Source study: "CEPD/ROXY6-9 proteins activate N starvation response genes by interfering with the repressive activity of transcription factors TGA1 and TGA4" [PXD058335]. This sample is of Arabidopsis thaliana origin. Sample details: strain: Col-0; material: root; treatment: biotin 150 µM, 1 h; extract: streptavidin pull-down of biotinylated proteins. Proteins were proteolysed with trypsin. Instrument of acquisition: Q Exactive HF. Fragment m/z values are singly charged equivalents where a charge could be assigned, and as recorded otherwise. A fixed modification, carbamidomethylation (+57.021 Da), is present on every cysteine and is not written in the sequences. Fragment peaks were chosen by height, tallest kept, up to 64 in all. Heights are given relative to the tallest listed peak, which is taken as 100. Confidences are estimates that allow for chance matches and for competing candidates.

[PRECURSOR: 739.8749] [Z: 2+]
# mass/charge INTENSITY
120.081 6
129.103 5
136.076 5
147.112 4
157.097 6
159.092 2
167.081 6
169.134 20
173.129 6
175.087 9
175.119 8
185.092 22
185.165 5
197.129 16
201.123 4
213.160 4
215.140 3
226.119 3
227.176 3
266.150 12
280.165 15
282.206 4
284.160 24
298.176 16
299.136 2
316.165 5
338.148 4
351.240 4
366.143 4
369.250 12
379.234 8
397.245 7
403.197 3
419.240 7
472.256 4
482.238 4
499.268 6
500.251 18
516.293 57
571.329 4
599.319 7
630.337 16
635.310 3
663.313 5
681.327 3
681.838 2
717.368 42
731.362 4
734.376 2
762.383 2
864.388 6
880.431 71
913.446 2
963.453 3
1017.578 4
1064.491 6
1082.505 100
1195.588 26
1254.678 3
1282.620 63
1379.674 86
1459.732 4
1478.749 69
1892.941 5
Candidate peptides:
  VPSIW(ox)YSNPPFR (confidence 0.90)
Elemental formula: C71H99N17O18
Calculated mass: 1477.7354 Da
Precursor mass error: -0.1 ppm
Measured neutral mass: 1477.735 Da
Order not shown by the fragments: P10-F11
Fragment assignments: 175.12 = y1, 419.24 = y3, 516.29 = y4, 630.34 = y5, 717.37 = y6, 880.43 = y7, 1082.51 = y8, 1195.59 = y9, 1282.62 = y10, 1379.67 = y11, 197.13 = b2, 284.16 = b3, 397.25 = b4, 599.32 = b5, 762.38 = b6, 963.45 = b8, 499.27 = y4-NH3, 1064.49 = y8-H2O, 266.15 = b3-H2O, 379.23 = b4-H2O, 169.13 = a2, 369.25 = a4, 731.36 = p-NH3++, 1478.75 = p, 157.10 = int. PS-CO, 167.08 = int. PS-H2O, 173.13 = int. SI-CO, 185.09 = int. PS, 201.12 = int. SI, 280.17 = int. PSI-H2O, 298.18 = int. PSI, 299.14 = int. SNP, 316.17 = int. IW(ox), 338.15 = int. W(ox)Y-CO, 366.14 = int. W(ox)Y, 403.20 = int. SIW(ox), 500.25 = int. PSIW(ox), 663.31 = int. PSIW(ox)Y, 120.08 = immonium F, 136.08 = immonium Y, 159.09 = immonium W